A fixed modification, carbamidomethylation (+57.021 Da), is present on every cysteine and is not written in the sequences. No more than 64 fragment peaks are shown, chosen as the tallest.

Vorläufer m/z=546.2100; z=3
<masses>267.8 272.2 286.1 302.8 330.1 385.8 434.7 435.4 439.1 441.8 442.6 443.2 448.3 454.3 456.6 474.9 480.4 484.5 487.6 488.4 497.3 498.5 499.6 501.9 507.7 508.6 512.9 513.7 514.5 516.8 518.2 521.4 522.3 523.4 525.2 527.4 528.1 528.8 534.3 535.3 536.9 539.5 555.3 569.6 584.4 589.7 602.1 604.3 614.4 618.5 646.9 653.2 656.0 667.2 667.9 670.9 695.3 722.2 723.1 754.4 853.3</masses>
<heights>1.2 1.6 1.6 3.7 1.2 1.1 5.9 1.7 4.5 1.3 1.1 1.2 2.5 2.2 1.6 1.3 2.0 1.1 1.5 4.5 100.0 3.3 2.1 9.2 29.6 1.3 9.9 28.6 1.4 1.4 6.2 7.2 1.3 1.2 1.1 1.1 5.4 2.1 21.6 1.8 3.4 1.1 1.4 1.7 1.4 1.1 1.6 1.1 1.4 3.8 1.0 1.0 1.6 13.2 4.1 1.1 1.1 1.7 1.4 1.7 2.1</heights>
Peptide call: ESSPSNS[Phospho]PS[Phospho]PQGFR
Est. probability: 85%
Other contenders: other - 15%
PTMs: phosphorylation on S7 and phosphorylation on S9; Chemical formula: C61H95N19O30P2; Calculated monoisotopic mass: 1635.5967 Da; Error: +7.0 ppm; Intensity explained: 19%; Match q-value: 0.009; Observed mass: 1635.608 Da
Assignments: 302.8: y5^2+ | 434.7: y7^2+ | 488.4: b5 | 513.7: prec-H3PO4^3+ | 518.2: y8^2+ | 667.2: y11^2+

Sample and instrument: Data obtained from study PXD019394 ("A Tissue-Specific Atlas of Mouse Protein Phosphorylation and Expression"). The sample was prepared from Mus musculus. Recorded for this sample: run type: fraction series; material: testis; extract: phosphopeptides, SCX-IMAC enrichment; fraction: 2. Digestion: trypsin. Instrument and fragmentation method: LTQ Orbitrap, CID. Fragments were measured at unit resolution, so match them within 0.5 m/z.